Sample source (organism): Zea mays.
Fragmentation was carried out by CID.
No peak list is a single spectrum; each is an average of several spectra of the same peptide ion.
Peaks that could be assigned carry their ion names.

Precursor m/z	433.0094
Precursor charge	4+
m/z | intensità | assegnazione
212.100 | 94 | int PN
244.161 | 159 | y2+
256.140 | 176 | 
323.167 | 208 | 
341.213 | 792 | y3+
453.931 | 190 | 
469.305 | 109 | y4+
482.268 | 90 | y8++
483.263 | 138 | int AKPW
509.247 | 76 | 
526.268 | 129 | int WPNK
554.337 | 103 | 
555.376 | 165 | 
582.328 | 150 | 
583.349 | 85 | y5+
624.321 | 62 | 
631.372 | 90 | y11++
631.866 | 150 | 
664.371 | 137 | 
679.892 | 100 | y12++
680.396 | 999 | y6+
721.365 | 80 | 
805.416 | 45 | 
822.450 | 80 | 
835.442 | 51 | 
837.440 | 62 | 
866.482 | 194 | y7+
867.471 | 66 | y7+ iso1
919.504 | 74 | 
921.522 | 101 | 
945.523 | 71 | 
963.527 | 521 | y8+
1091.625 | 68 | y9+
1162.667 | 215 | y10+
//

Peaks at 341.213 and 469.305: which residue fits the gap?
gap=128.092; residue=lysine (K); residue mass=128.095

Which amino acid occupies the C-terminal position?
That is lysine (K).

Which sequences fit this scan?
1) VLSAPVAKPWPNKPPK 99%

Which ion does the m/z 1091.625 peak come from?
The peak at m/z 1091.625 comes from y9+, that is, the last 9 residues (KPWPNKPPK), charge 1+.

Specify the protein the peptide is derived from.
Probable bifunctional methylthioribulose-1-phosphate dehydratase/enolase-phosphatase E1 (B4G0F3), residues 95 to 110.